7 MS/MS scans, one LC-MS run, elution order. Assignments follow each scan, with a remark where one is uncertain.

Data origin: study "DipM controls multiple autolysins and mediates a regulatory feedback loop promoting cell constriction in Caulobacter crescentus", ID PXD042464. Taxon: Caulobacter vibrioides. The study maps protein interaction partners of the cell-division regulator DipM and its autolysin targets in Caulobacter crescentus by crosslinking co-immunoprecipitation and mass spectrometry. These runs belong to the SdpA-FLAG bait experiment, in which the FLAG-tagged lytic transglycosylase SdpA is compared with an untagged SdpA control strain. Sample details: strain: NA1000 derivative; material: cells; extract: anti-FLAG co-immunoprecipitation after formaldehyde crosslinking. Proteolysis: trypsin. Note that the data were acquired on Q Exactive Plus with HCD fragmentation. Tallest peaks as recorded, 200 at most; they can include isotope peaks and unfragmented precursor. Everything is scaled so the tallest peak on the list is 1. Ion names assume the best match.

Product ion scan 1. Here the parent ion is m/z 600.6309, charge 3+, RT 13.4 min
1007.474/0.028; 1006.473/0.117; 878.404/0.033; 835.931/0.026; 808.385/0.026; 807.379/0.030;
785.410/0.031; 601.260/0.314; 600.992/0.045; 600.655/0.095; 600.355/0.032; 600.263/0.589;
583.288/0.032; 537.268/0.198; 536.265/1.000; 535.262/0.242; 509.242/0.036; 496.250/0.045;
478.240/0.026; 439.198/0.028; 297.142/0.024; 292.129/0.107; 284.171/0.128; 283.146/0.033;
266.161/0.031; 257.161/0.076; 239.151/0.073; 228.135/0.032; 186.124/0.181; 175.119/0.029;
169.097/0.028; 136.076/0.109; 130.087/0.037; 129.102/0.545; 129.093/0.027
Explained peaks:
  284.17 y2
  496.25 y4
  583.29 y5
  807.38 y7
  878.40 y8
  1006.47 y10
  186.12 b2
  257.16 b3
  129.10 y1-H2O
  130.09 y1-NH3
  266.16 y2-H2O
  478.24 y4-H2O
  283.15 y5-H2O^2
  169.10 b2-NH3
  239.15 b3-H2O
  228.14 VGA internal
  439.20 FYQ internal
  136.08 imm(Y)
  808.39 y7+i
  1007.47 y10+i
Peptide: GKAFYQVGAASHSPDHK [firm]
Calculated mass: 1798.8751 Da | Share of listed intensity explained: 37% | Cleavages seen: 8 of 16 | Protein match: Protease II PtrB (ptrB, A0A0H3C724)

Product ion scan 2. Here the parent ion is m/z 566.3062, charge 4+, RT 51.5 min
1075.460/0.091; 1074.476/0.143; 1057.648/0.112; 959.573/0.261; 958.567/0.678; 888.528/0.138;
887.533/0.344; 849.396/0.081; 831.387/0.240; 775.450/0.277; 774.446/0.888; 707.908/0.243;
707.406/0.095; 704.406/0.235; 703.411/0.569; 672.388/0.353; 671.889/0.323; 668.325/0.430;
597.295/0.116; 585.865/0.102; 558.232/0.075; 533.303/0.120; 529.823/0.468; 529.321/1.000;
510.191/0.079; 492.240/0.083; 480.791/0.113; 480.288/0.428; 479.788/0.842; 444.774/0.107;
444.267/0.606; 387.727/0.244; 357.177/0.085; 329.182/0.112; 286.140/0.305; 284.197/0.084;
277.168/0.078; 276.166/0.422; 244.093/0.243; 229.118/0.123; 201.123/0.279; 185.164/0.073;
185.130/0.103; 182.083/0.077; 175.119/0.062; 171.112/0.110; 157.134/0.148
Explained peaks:
  175.12 y1
  276.17 y2
  533.30 y4
  703.41 y6
  774.45 y7
  387.73 y7^2
  887.53 y8
  444.27 y8^2
  958.57 y9
  479.79 y9^2
  1057.65 y10
  529.32 y10^2
  585.87 y11^2
  671.89 y13^2
  707.41 y14^2
  849.40 b7
  597.30 b5-H2O
  668.33 b6-H2O
  831.39 b7-H2O
  1074.48 b10-H2O
  1075.46 b10-NH3
  157.13 AL-CO internal
  171.11 VA internal
  185.13 AL internal
  201.12 DI-CO internal
  229.12 DI internal
  244.09 AGD internal
  284.20 IVA internal
  286.14 GDI internal
  329.18 KEA internal
  357.18 AGDI internal
  277.17 y2+i
  480.29 y9^2+i
  480.79 y9^2+2i
  529.82 y10^2+i
  672.39 y13^2+i
  775.45 y7+i
  888.53 y8+i
  959.57 y9+i
Peptide: EDIKEAYAGDIVALAGLKETR [firm]
Calculated mass: 2261.1903 Da | Share of listed intensity explained: 92% | Cleavages seen: 11 of 20 | Protein match: Elongation factor G (fusA, B8H414)

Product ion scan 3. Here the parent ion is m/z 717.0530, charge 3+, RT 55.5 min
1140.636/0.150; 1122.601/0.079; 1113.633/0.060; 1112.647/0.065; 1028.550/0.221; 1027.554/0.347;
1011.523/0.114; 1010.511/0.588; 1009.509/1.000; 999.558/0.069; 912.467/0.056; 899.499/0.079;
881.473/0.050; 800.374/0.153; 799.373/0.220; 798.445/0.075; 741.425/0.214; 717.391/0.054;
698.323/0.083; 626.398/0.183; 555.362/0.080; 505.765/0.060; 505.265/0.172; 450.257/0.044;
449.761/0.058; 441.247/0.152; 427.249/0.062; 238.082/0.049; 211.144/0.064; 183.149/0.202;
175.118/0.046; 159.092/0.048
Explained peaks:
  175.12 y1
  698.32 y5
  799.37 y6
  912.47 y7
  1009.51 y8
  505.27 y8^2
  1122.60 y9
  555.36 b5
  626.40 b6
  741.43 b7
  798.45 b8
  899.50 b9
  450.26 b9^2
  1027.55 b10
  1140.64 b11
  881.47 b9-H2O
  441.25 b9-H2O^2
  999.56 a10
  1112.65 a11
  183.15 LP-CO internal
  211.14 LP internal
  159.09 imm(W)
  505.77 y8^2+i
  800.37 y6+i
  1010.51 y8+i
  1011.52 y8+2i
  1028.55 b10+i
Peptide: RALTLADGTQLPLTSWSYR [firm]
Calculated mass: 2148.1328 Da | Share of listed intensity explained: 94% | Cleavages seen: 11 of 18 | Protein match: Sialic acid-specific 9-O-acetylesterase (CCNA_03151, A0A0H3CCH7)

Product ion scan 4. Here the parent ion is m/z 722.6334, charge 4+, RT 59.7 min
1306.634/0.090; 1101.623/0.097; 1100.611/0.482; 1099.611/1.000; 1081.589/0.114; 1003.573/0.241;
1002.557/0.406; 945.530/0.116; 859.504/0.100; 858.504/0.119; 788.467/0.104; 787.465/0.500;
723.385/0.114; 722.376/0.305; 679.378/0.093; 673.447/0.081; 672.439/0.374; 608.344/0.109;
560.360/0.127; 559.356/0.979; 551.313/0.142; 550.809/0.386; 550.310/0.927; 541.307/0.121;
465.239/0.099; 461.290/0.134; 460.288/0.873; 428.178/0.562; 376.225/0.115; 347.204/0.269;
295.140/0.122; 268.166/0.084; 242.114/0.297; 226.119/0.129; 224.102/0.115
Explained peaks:
  347.20 y3
  460.29 y4
  559.36 y5
  672.44 y6
  787.47 y7
  858.50 y8
  945.53 y9
  1002.56 y10
  1099.61 y11
  550.31 y11^2
  1081.59 y11-H2O
  541.31 y11-H2O^2
  224.10 SGP-H2O internal
  226.12 PQ internal
  242.11 SGP internal
  268.17 GPL internal
  428.18 PGSAD internal
  461.29 y4+i
  550.81 y11^2+i
  551.31 y11^2+2i
  560.36 y5+i
  673.45 y6+i
  788.47 y7+i
  859.50 y8+i
  1100.61 y11+i
  1101.62 y11+2i
Peptide: YGKPQFANFGPVSGPLGAPGSADIVLTAR [good]
Calculated mass: 2886.5028 Da | Share of listed intensity explained: 87% | Cleavages seen: 9 of 28 | Protein match: Methyltransferase (CCNA_02340, A0A0H3CA74)

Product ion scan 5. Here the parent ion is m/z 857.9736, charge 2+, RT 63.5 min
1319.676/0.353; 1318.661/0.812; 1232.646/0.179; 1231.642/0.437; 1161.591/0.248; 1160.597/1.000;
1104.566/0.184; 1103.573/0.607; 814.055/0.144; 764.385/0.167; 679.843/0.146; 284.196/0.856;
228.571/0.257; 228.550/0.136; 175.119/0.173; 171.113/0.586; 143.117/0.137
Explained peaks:
  175.12 y1
  764.39 y6
  1103.57 y9
  1160.60 y10
  1231.64 y11
  1318.66 y12
  171.11 b2
  284.20 b3
  143.12 a2
  1161.59 y10+i
  1232.65 y11+i
  1319.68 y12+i
Peptide: AVLLSAGPEIEEFAIR [firm]
Calculated mass: 1713.9301 Da | Share of listed intensity explained: 87% | Cleavages seen: 8 of 15 | Protein match: Transcriptional regulatory protein FlbD (flbD, P17899)

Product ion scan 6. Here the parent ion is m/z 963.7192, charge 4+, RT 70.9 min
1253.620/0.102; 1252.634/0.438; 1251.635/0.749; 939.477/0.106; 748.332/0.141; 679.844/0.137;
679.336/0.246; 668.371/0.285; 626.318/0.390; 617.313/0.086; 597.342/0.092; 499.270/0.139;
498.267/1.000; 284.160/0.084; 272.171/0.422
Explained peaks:
  272.17 y2
  498.27 y4
  668.37 y6
  1251.64 y12
  626.32 y12^2
  617.31 y12-H2O^2
  284.16 b3-H2O
  748.33 PFC(+57.02)TIE internal
  499.27 y4+i
  1252.63 y12+i
Peptide: STLFNALTQTASAQAANYPFC(+57.02)TIEPNTGDVAVPEPR [tentative]

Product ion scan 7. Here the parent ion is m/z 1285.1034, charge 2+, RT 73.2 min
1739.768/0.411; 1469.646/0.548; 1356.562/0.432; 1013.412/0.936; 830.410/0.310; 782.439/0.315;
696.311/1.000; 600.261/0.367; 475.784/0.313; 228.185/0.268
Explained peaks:
  830.41 y9
  696.31 b6
  1013.41 b9
  1356.56 b12
  1469.65 b13
  1739.77 b16
Peptide: AHNEMIMGEVEDIGNVIGEDGAGLV [tentative]